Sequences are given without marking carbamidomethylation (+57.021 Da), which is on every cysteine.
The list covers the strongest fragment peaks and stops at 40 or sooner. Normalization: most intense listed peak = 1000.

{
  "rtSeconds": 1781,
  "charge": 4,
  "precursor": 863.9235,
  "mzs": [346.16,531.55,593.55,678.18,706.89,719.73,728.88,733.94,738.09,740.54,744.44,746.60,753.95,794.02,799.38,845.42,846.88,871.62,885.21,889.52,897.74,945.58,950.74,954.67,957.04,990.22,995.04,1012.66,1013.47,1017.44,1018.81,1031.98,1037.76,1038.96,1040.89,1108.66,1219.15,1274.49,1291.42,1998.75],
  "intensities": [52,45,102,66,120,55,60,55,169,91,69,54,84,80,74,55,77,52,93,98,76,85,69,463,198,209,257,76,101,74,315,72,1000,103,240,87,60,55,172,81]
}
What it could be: {"DGGLGADGTATSSLAVTAIEPPLDHLAGSHHEPMK": "very likely"}
Elemental formula: C147H234N42O52S | Calculated monoisotopic mass: 3451.6678 Da | Mass error: -0.8 ppm | Explained intensity: 56% | Cleavages seen: 8 of 34 | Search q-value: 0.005 | Source protein: Two-component response regulator-like APRR1 (APRR1, Q9LKL2) | Protein positions: 211-245 | Precursor neutral mass: 3451.665 Da
Peaks accounted for:
  728.88 b17-H2O^2
  738.09 b17^2
  744.44 b9
  945.58 y17-H2O^2
  954.67 y17^2
  990.22 y18^2
  995.04 y29^3
  1012.66 y30-H2O^3
  1018.81 y30^3
  1037.76 y31^3
  1040.89 y19^2
  1274.49 b15

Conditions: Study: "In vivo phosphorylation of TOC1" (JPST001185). This sample is of Arabidopsis thaliana origin. The peptides result from digestion with trypsin. MS2 spectra: CID, acquired on LTQ Orbitrap. Low-resolution MS/MS; allow 0.5 m/z on fragment masses.